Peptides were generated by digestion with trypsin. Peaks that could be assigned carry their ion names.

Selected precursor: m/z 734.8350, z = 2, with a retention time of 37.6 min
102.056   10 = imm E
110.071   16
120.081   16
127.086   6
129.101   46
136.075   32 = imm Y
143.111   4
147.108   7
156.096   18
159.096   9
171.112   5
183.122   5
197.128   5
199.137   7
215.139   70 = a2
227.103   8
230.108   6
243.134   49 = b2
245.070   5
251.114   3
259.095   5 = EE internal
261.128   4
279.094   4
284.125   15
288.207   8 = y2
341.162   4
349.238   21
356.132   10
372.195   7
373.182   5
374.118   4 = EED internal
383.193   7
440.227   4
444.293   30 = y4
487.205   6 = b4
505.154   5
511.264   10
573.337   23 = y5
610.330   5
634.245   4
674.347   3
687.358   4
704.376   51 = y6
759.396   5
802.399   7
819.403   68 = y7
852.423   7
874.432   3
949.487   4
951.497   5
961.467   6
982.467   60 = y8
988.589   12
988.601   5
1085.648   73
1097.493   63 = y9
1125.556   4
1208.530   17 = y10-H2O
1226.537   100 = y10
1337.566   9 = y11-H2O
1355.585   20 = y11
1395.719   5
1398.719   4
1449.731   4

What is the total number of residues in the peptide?
Residues: 12.

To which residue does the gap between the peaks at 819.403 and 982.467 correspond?
The gap comes to 163.064. The residue that fits is tyrosine (Y), residue mass 163.063.

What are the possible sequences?
LEEDYDMEGVLR (prob. 99%)

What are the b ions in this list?
b2 and b4.

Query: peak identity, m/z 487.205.
The ion b4 gives the peak at m/z 487.205; it corresponds to the first 4 residues (LEED), charge 1+.

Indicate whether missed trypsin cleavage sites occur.
None.

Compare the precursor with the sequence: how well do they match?
The error is +0.2 ppm relative to the theoretical m/z of 734.8349.